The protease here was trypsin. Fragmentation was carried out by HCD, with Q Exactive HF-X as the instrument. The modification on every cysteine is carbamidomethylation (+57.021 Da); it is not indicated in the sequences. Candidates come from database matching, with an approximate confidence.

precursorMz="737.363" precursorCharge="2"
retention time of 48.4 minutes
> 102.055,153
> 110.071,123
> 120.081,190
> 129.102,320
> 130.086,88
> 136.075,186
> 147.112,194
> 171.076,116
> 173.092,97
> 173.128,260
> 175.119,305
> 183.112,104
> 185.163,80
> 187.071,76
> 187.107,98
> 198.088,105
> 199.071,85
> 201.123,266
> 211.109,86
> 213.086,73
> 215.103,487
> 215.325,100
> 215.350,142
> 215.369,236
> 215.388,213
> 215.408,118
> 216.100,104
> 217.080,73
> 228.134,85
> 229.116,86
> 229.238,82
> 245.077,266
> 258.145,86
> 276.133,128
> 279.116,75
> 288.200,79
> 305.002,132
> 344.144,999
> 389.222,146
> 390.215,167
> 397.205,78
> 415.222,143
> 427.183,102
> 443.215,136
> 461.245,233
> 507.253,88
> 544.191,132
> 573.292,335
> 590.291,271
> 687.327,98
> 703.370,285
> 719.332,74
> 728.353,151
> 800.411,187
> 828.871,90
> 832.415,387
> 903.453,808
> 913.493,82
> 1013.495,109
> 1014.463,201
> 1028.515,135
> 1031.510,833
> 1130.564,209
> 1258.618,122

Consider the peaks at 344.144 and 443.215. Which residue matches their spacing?
Between the peaks lies a gap of 99.071, matching valine (V), for which the residue mass is 99.068.

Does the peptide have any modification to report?
No, there is none to report.

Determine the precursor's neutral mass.
The value is 1472.711 Da, the product of (m/z − 1.00728) and 2.

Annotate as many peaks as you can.
y1 +R = 175.119 | y3 +SQ = 390.215 | y4 +A = 461.245 | y5 +E = 590.291 | y6 +L = 703.370 | y7 +E = 832.415 | y8 +A = 903.453 | y9 +Q = 1031.510 | y10 +V = 1130.564 | b2 +VD = 215.103 | b3 +E = 344.144 | b4 +V = 443.215 | y9-H2O²⁺ = 507.253 | a2 = 187.107 | a4 = 415.222 | precursor-H2O²⁺ = 728.353 | int. SQ-H2O = 198.088 | int. EV-CO = 201.123 | int. EV-H2O = 211.109 | int. SQ = 216.100 | int. DE-CO = 217.080 | int. VQ = 228.134 | int. EV = 229.116 | int. DE = 245.077 | immonium E = 102.055

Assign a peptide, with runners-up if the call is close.
VDEVQAELEASQR, high

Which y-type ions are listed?
y1, y3, y4, y5, y6, y7, y8, y9 and y10.